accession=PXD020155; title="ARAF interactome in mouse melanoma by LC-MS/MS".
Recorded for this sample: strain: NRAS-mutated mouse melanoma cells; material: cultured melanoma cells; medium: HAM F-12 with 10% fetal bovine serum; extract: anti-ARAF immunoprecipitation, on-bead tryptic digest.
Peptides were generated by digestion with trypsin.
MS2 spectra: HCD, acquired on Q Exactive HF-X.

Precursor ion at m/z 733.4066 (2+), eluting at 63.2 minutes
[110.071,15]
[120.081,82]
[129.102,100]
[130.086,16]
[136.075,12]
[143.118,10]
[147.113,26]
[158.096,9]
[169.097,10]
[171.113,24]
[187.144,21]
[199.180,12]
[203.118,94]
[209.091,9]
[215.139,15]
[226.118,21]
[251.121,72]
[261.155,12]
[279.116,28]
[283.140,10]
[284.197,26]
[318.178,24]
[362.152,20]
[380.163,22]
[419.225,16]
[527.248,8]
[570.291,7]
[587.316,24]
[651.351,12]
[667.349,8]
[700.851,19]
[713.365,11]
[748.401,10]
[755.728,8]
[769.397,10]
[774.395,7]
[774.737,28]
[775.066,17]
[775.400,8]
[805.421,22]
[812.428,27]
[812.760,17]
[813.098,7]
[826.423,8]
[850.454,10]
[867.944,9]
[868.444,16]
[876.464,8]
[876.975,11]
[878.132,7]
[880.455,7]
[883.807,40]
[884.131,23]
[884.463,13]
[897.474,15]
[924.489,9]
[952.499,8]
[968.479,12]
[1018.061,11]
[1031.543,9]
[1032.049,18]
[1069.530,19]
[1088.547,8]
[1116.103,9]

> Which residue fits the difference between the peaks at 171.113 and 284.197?
The difference is 113.084, which corresponds to leucine or isoleucine (L/I), residue mass 113.084.

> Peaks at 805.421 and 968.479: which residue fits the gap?
Delta = 163.058; match: tyrosine (Y) (residue mass 163.063).

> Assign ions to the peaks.
129.10 → y1-H2O
130.09 → y1-NH3
136.08 → imm(Y)
143.12 → a2
147.11 → y1
171.11 → b2
284.20 → b3
318.18 → y3
651.35 → y6
748.40 → y7
805.42 → y8
968.48 → y9
1069.53 → y10

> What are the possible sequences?
- AVLITYGPYAVNGK (confidence 0.98)
Likely interfering peptide: FMTLLGHSRPIWYVGRDPAAAPATGNK [z=4] - y2 261.16, b2 279.12, b3 380.16, y4 419.23, y6 587.32, y10 897.47